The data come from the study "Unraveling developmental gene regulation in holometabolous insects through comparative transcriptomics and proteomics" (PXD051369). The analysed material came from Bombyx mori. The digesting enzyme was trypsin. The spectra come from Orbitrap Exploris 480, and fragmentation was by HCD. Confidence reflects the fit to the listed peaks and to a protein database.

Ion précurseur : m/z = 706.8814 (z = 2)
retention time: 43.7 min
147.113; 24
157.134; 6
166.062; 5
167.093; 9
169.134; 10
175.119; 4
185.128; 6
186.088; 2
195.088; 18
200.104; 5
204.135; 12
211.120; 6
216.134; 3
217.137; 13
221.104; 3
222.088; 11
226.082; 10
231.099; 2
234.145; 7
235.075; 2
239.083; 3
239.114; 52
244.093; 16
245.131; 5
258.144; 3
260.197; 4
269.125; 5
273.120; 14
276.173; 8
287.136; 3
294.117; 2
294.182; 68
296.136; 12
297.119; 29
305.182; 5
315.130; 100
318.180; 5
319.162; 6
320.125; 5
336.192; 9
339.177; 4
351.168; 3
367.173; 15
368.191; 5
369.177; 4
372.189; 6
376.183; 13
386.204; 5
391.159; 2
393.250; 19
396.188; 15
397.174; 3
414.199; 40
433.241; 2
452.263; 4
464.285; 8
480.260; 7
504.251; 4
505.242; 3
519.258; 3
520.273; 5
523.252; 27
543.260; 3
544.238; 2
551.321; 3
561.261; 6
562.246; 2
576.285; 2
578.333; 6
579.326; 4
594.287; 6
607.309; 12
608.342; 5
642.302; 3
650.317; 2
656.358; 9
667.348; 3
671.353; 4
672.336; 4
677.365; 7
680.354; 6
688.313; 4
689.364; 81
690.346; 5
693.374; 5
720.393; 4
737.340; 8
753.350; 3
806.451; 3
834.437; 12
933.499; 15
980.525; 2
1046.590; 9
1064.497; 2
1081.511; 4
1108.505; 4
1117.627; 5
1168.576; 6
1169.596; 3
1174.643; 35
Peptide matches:
  THGAIVNISSQASK	99%
Modifications: none
Calculated mass: 1411.7419 Da
Error: +4.5 ppm
Matched intensity: 27%
Cleavages seen: 13 of 13
Taxon: Bombyx mori
Assignments: 147.113 = y1, 211.120 = a2, 216.134 = y2-H2O, 221.104 = b2-H2O, 234.145 = y2, 239.114 = b2, 269.125 = int(SQA-H2O), 287.136 = int(SQA), 296.136 = b3, 305.182 = y3, 339.177 = a4, 367.173 = b4, 433.241 = y4, 452.263 = a5, 480.260 = b5, 520.273 = y5, 579.326 = b6, 607.309 = y6, 656.358 = y13++, 693.374 = b7, 720.393 = y7, 806.451 = b8, 834.437 = y8, 933.499 = y9, 980.525 = b10, 1046.590 = y10, 1117.627 = y11, 1174.643 = y12